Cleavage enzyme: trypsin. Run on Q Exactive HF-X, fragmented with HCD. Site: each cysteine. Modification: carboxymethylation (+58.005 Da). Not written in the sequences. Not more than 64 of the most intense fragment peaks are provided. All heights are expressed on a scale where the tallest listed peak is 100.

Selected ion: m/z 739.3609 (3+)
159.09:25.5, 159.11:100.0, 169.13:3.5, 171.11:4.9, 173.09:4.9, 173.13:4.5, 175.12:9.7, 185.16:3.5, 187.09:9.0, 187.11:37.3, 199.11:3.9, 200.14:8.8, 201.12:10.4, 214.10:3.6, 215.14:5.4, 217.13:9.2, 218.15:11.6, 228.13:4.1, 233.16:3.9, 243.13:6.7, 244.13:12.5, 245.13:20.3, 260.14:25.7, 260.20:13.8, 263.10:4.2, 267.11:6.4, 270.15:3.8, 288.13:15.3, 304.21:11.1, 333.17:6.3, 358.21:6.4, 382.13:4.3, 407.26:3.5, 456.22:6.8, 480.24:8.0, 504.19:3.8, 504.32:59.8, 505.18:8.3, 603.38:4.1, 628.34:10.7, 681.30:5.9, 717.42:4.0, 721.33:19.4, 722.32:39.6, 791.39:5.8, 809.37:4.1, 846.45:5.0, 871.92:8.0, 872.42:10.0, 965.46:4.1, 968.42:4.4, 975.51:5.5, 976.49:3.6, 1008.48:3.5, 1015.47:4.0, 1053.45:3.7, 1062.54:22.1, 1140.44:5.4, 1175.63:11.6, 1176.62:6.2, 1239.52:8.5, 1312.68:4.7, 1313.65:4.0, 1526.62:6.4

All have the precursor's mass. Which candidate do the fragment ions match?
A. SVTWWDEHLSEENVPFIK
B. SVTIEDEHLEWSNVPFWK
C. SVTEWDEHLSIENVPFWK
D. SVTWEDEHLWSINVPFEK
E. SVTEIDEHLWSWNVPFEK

A fits best.

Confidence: 0.99
Assigned peaks: immonium W (159.09), a2 (159.11), internal VT-CO (173.13), b2 (187.11), internal VT (201.12), internal PF-CO (217.13), internal PF (245.13), y2 (260.20), internal EH (267.11), b3-H2O (270.15), internal PFI (358.21), internal DEH (382.13), y3 (407.26), b4-H2O (456.22), y4 (504.32), y5 (603.38), y6 (717.42), y7 (846.45), y14(2+) (871.92), y14(2+)+i (872.42), y8 (975.51), y16(2+) (1015.47), y9 (1062.54), y10 (1175.63), y11 (1312.68)